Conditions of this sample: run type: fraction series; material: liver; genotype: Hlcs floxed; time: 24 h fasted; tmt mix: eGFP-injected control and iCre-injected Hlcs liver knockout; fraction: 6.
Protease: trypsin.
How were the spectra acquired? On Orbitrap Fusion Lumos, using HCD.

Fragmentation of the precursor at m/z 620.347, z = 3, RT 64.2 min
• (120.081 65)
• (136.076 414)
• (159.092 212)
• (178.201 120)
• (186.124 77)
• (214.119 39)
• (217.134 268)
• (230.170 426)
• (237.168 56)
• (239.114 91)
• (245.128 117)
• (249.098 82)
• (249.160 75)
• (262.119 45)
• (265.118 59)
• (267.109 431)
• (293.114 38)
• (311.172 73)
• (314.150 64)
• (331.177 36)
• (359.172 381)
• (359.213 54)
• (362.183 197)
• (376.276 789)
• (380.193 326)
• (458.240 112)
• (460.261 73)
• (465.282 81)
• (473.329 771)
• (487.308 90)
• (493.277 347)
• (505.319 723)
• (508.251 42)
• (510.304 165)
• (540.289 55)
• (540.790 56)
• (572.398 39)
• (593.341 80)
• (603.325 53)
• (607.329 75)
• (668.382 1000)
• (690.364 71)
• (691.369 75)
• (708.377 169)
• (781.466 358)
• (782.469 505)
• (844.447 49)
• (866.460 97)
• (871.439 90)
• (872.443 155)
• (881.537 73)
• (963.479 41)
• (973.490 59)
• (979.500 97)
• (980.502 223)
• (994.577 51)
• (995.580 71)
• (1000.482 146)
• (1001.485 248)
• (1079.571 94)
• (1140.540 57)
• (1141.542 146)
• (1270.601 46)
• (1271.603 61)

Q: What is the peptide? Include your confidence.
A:
- HELLQPFNVLYEK[+229.1629], 0.99

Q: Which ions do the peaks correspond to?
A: imm(F) (120.081); imm(Y) (136.076); NV-CO internal (186.124); NV internal (214.119); PF-CO internal (217.134); tag ion (230.170); a2 (239.114); PF internal (245.128); b2-H2O (249.098); FN internal (262.119); YE-CO internal (265.118); b2 (267.109); YE internal (293.114); b5^2 (311.172); PFN internal (359.172); b3-H2O (362.183); y1 (376.276); b3 (380.193); PFNV internal (458.240); a4 (465.282); y2-H2O (487.308); b4 (493.277); y2 (505.319); b5-H2O (603.325); y3 (668.382); y4 (781.466); b8 (979.500); y6 (994.577)

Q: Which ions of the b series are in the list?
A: b2, b3, b4, b5 and b8.

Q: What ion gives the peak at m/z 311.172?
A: m/z 311.172 is assigned as b5^2, that is, the first 5 residues (HELLQ), charge 2+.